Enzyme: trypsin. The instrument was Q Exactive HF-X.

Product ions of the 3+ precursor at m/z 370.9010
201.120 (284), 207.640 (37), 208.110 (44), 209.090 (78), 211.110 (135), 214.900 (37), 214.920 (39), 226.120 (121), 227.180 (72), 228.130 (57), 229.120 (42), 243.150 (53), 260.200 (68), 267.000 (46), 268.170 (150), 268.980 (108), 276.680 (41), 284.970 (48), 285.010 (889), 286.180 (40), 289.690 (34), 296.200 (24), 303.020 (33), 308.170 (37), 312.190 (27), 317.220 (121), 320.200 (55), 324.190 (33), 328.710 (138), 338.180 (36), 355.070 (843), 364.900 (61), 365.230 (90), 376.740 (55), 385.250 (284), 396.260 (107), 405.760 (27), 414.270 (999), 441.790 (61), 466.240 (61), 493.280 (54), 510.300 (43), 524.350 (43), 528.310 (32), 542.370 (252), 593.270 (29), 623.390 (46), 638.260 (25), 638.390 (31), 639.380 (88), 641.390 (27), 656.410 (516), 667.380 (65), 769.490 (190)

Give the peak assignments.
260.200 y2
317.220 y3
414.270 y4
207.640 y4++
542.370 y5
656.410 y6
328.710 y6++
769.490 y7
385.250 y7++
441.790 y8++
229.120 b2
396.260 y4-H2O
639.380 y6-NH3
320.200 y6-NH3++
376.740 y7-NH3++
211.110 b2-H2O
324.190 b3-H2O
201.120 a2
364.900 parent-H2O+++
365.230 parent-NH3+++

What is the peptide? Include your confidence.
#1 EVILNKPGLK | 0.99

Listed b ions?
b2.

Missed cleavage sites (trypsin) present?
No missed sites.

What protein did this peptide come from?
Aldo-keto reductase family 1 member D1 (Akr1d1, P31210), residues 176 to 185.

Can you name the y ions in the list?
y2, y3, y4, y5, y6, y7 and y8.